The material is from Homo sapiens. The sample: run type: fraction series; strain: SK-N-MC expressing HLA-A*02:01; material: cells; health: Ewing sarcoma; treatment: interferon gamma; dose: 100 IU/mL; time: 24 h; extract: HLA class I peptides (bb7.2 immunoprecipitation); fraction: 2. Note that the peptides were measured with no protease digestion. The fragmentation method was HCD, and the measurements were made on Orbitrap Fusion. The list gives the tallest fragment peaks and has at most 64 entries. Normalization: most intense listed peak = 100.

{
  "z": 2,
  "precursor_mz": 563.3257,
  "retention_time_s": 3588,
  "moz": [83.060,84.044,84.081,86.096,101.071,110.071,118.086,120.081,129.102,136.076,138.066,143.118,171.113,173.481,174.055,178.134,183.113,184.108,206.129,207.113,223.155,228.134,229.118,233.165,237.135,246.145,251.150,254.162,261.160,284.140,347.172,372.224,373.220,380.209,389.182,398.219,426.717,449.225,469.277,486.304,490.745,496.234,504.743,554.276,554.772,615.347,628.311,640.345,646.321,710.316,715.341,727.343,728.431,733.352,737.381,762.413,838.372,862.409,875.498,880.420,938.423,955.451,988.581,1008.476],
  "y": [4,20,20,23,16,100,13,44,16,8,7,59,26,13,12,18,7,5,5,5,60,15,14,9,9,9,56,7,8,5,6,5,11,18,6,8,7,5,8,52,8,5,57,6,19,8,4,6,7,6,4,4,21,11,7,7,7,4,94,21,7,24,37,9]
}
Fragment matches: {"486.30": "y4", "615.35": "y5", "728.43": "y6", "875.50": "y7", "988.58": "y8", "251.15": "b2", "398.22": "b3", "640.35": "b5", "372.22": "y3-NH3", "469.28": "y4-NH3", "380.21": "b3-H2O", "223.16": "a2", "233.17": "LF-CO internal", "254.16": "PR internal", "261.16": "LF internal", "84.04": "E-H2O immonium", "86.10": "L/I immonium", "110.07": "H immonium", "120.08": "F immonium"}
Ranking:
* HLFIEPRTI | 0.99
Chemical formula: C53H84N14O13; Matched intensity: 52%; Bond coverage: 5 of 8; Species: Homo sapiens; Neutral mass: 1124.637 Da; Order not shown by the fragments: P6-I9